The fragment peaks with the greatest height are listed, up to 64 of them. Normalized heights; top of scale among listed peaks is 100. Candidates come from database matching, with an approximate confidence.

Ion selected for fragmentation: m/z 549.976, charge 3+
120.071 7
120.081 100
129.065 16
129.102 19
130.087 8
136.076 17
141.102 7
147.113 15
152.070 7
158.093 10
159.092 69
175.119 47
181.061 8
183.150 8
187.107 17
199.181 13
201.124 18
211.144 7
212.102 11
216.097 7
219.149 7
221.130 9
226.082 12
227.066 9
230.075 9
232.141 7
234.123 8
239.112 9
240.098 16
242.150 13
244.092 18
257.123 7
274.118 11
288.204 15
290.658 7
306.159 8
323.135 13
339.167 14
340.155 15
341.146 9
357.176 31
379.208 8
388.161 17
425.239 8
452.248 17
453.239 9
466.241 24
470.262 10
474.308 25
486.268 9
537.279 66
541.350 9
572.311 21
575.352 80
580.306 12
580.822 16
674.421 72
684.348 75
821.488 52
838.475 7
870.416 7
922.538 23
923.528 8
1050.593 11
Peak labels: 175.119 is y1 +R | 288.204 is y2 +I | 474.308 is y3 +K[Carboxymethyl] | 575.352 is y4 +T | 674.421 is y5 +V | 821.488 is y6 +F | 922.538 is y7 +T | 1050.593 is y8 +Q | 244.092 is b2 +QD | 357.176 is b3 +L | 470.262 is b4 +I | 158.093 is y1-17 | 580.822 is y9-18(2+) | 226.082 is b2-18 | 227.066 is b2-17 | 339.167 is b3-18 | 340.155 is b3-17 | 452.248 is b4-18 | 453.239 is b4-17 | 580.306 is b5-18 | 216.097 is a2 | 201.124 is internal-VT | 242.150 is internal-IQ | 257.123 is internal-QQ | 120.081 is F immonium
Match: QDLIQQTFVTK[Carboxymethyl]IR
Probability: 0.75
Competing matches: other (prob. 0.25)
Precursor neutral mass: 1646.906 Da

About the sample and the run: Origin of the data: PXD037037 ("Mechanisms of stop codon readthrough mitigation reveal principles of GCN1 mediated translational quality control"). Species listed for the study: Caenorhabditis elegans and Homo sapiens. Protein digestion was performed with trypsin. Instrument: Q Exactive HF; fragmentation: HCD.